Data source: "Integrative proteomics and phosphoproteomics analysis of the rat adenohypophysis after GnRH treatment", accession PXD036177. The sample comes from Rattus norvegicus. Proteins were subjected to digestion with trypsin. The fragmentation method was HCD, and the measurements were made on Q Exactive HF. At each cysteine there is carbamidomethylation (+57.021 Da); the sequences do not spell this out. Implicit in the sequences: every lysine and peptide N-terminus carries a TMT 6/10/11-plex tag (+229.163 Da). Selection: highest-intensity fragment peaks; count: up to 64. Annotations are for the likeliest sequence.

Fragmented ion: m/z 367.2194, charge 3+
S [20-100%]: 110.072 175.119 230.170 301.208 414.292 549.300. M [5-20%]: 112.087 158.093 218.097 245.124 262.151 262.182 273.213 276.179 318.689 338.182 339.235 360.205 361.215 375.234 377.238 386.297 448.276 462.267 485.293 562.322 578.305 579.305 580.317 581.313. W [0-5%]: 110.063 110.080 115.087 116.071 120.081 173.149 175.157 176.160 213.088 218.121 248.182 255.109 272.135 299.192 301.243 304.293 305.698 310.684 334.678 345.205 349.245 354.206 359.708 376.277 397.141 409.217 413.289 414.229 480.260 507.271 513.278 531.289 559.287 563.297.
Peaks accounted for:
110.07 → H immonium
112.09 → R-NH3 immonium
158.09 → y1-NH3
175.12 → y1
230.17 → tag ion
245.12 → y2-NH3
262.15 → y2
273.21 → a1
276.18 → b3 2+
301.21 → b1
334.68 → y6-H2O 2+
338.18 → IHS internal
354.21 → b5-H2O 2+
361.22 → precursor-H2O 3+
375.23 → y3
386.30 → a2
414.29 → b2
462.27 → y4
531.29 → y5-H2O
549.30 → y5
Call: AIHSSLSR, 0.99
Modified residues: only the fixed ones | Mass error: +1.4 ppm | Bond coverage: 7 of 7 | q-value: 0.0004 | Source protein: Peroxisomal ATPase PEX1 (Pex1, D3ZZB2) | Species: Rattus norvegicus | Neutral mass: 1098.636 Da